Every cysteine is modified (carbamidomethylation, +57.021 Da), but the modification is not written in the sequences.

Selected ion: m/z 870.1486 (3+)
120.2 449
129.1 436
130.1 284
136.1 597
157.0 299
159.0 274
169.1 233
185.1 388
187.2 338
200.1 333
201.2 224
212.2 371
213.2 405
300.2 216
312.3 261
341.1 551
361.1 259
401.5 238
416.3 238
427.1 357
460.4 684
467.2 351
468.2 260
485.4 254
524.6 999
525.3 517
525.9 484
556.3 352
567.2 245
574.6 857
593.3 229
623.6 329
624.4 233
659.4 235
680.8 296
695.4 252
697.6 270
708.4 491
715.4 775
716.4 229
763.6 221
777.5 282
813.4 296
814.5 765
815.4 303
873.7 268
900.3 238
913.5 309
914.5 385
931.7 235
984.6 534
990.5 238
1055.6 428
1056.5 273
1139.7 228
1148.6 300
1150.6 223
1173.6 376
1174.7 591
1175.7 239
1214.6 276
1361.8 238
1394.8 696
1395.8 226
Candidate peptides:
- KVSPLAVQM[+15.9949]IMPNGAAAVVGLELGAR (confidence 0.80)
- KVSPLAVQMIM[+15.9949]PNGAAAVVGLELGAR (confidence 0.10)
The site of the modification is ambiguous.
Taxon: Mycolicibacterium smegmatis
Ions assigned (top candidate): y4 (416.3); y7 (715.4); y8 (814.5); y9 (913.5); y10 (984.6); y11 (1055.6); y15 (1394.8); y16++ (763.6); b5 (525.3); b7 (695.4); b11 (1214.6); b15++ (777.5); b16++ (813.4); y1-H2O (157.0); a2 (200.1); y7 isotope (716.4); y8 isotope (815.4); y11 isotope (1056.5); y15 isotope (1395.8)

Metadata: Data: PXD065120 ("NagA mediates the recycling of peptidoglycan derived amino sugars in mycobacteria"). Biological source: Mycolicibacterium smegmatis. Experimental condition: material: whole cells; medium: Middlebrook 7H9; time: mid-exponential phase (OD600 0.8); genotype: nagA deletion mutant. enzyme=trypsin. Acquisition was done on Orbitrap Fusion. Fragments were measured at unit resolution, so match them within 0.5 m/z.